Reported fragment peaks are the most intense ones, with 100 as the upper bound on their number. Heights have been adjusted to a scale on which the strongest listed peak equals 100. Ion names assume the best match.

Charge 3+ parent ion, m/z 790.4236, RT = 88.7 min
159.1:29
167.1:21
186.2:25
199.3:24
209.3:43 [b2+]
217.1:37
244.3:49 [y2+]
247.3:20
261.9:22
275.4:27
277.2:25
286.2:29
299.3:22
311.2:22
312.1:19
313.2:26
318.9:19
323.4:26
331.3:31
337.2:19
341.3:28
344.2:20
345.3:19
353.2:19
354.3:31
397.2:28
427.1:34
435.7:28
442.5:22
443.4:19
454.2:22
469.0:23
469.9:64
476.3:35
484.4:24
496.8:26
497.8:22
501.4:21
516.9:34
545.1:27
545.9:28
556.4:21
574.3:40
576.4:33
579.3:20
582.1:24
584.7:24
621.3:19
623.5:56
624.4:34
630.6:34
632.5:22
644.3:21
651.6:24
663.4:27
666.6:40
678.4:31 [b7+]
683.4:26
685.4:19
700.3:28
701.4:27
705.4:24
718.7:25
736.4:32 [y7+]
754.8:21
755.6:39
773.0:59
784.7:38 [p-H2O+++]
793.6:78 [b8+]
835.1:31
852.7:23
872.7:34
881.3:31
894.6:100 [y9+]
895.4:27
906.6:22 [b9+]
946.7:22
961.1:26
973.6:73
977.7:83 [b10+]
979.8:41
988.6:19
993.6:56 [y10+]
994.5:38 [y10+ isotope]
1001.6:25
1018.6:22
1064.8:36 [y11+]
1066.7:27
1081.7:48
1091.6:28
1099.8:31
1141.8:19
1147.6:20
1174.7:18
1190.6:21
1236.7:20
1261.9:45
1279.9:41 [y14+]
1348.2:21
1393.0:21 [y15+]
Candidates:
1) HAGEGLLDLAIGGTAVGTGLNAHPK (confidence 98%)
Precursor error: -0.4 ppm; Matched intensity: 22%; Bond coverage: 11 of 24; Protein match: Fumarate hydratase class II (fumC, Q9RR70); Protein's organism: Deinococcus radiodurans; Residues the ladder does not order: H1-A2, G3-L7, G12-T14, G17-T18, G19-H23, P24-K25

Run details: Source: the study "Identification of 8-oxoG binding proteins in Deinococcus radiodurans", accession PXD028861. Organism(s): Deinococcus radiodurans R1 = ATCC 13939 = DSM 20539. Sample conditions: strain: R1 (ATCC 13939); material: whole-cell lysate; genotype: wild type; treatment: 8-oxoG-modified RNA bait; medium: TGY; time: harvested at OD600 0.8; extract: RNA affinity pull-down eluate. Cleavage enzyme: trypsin. The fragmentation method was HCD. The fragment scans are low resolution (about ±0.5 m/z).